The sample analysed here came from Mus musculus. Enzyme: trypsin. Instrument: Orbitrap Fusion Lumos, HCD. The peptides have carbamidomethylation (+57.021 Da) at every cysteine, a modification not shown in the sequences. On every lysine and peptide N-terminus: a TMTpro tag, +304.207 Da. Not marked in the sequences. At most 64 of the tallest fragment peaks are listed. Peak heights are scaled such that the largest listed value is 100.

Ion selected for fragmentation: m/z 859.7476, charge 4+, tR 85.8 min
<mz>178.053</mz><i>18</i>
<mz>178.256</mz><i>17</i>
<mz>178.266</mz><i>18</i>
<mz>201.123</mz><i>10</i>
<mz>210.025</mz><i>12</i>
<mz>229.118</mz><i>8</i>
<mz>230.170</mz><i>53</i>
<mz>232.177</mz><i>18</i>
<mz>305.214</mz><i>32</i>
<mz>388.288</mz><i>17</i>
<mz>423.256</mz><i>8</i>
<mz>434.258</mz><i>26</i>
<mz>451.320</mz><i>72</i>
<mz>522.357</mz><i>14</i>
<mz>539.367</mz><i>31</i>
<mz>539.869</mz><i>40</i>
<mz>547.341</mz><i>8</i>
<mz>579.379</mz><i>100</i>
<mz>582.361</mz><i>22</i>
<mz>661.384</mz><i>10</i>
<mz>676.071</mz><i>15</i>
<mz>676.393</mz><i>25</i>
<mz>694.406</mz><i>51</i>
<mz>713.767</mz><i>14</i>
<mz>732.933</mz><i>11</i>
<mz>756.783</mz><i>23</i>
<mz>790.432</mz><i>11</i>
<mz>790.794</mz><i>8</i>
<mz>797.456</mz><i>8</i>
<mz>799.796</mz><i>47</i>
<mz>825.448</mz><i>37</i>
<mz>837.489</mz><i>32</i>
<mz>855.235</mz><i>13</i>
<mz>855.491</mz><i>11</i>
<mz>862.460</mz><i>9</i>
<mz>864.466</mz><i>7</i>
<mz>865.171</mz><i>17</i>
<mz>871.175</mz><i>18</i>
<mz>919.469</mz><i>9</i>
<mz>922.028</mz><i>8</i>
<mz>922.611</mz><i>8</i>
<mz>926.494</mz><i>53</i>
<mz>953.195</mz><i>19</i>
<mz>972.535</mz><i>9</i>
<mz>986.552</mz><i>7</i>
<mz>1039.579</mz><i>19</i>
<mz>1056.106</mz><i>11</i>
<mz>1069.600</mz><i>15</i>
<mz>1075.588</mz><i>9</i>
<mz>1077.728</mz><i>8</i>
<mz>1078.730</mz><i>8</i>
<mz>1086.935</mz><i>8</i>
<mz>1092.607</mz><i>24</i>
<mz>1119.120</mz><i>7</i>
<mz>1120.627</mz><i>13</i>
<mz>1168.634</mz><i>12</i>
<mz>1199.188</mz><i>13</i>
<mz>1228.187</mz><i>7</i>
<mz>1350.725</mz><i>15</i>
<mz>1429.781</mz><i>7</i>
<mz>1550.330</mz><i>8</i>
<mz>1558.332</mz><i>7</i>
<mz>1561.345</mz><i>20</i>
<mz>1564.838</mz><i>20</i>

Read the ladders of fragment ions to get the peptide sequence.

Precursor m/z 859.7476, charge 4+, neutral mass 3434.961 Da.

y ions read from the C-terminal end; the starting point is water plus a proton (19.018):
y1 451.320: +432.302 = K(+304.21)
y2 522.357: +71.037 = A
y3 579.379: +57.022 = G
y4 694.406: +115.027 = D
y5 825.448: +131.042 = M
y6 926.494: +101.046 = T
y7 1039.579: +113.085 = L/I
From the final y ion to the whole peptide (MH+): 2396.39 = an unread stretch

b ladder, read from the N-terminal end, beginning with a proton (1.007):
b1 434.258: +433.251 = E with the terminal +304.21
b2 547.341: +113.083 = L/I
b3 661.384: +114.043 = N
b4 790.432: +129.048 = E
b5 919.469: +129.037 = E

b 919.469 plus y 1039.579 differs from the neutral mass plus two protons by 1477.93 = an unread stretch

Result: ELNEE[1477.93]LTMDGAK, incomplete where a mass is shown. Each L may be isoleucine.

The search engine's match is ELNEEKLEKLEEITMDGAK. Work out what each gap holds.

1477.93: K[+304.2071]LEK[+304.2071]LEE, 1477.900 by calculation
The whole peptide comes to 3434.932 Da, against 3434.961 measured.

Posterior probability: 0.90
Ions assigned: 451.320 [y1], 522.357 [y2], 579.379 [y3], 694.406 [y4], 825.448 [y5], 926.494 [y6], 1039.579 [y7], 922.028 [y11^2+], 986.552 [y12^2+], 434.258 [b1], 547.341 [b2], 661.384 [b3], 790.432 [b4], 919.469 [b5], 676.393 [b6^2+], 732.933 [b7^2+], 797.456 [b8^2+], 676.071 [b9^3+], 713.767 [b10^3+], 756.783 [b11^3+], 1199.188 [b12^2+], 799.796 [b12^3+], 837.489 [b13^3+], 871.175 [b14^3+], 953.195 [b16^3+], 855.235 [prec-H2O^4+], 855.491 [prec-NH3^4+], 305.214 [tag ion]